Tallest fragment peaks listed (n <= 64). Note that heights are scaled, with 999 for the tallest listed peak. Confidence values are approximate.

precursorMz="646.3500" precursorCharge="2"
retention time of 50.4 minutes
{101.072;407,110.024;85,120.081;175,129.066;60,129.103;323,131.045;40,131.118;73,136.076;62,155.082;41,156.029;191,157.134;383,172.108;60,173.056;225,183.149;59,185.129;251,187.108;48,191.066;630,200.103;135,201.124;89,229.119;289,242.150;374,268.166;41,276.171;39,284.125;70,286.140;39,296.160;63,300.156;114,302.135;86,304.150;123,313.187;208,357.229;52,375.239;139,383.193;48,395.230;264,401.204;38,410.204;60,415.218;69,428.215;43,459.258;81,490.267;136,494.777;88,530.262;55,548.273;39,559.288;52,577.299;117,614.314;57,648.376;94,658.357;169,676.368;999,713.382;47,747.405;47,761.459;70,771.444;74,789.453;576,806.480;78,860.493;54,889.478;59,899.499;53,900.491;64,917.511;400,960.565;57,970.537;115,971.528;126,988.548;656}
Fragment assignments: {"y2 +DG": 191.066, "y3 +I": 304.150, "b2 +KF": 276.171, "b3 +V": 375.239, "b4 +D": 490.267, "b5 +S": 577.299, "b6 +V": 676.368, "b7 +L": 789.453, "b7(2+)": 395.230, "b8 +Q": 917.511, "b8(2+)": 459.258, "b9 +A": 988.548, "b9(2+)": 494.777, "y2-H2O": 173.056, "y3-H2O": 286.140, "b3-H2O": 357.229, "b5-H2O": 559.288, "b6-H2O": 658.357, "b7-H2O": 771.444, "b8-H2O": 899.499, "b8-NH3": 900.491, "b9-H2O": 970.537, "b9-NH3": 971.528, "a6": 648.376, "a7": 761.459, "internal AI-CO": 157.134, "internal QA-CO": 172.108, "internal AI": 185.129, "internal SV": 187.108, "internal QA": 200.103, "internal ID-CO": 201.124, "internal ID": 229.119, "internal LQ": 242.150, "internal VDS-H2O": 284.125, "internal AID": 300.156, "internal VDS": 302.135, "internal LQA": 313.187, "internal VDSV": 401.204, "internal DSVL": 415.218, "internal QAID": 428.215, "imm. Q": 101.072, "imm. F": 120.081}
Putative peptide: KFVDSVLQAIDG, 99%
Modified residues: none; Calculated mass: 1290.6820 Da; Explained intensity: 83%; Bond coverage: 9 of 11; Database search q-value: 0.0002; Observed mass: 1290.685 Da

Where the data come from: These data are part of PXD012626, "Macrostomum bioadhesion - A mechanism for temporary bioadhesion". The sample originates from Macrostomum lignano. Recorded for this sample: strain: DV1; material: tail tissue; extract: deglycosylated. Enzyme: Lys-N. Run on Q Exactive, fragmented with HCD.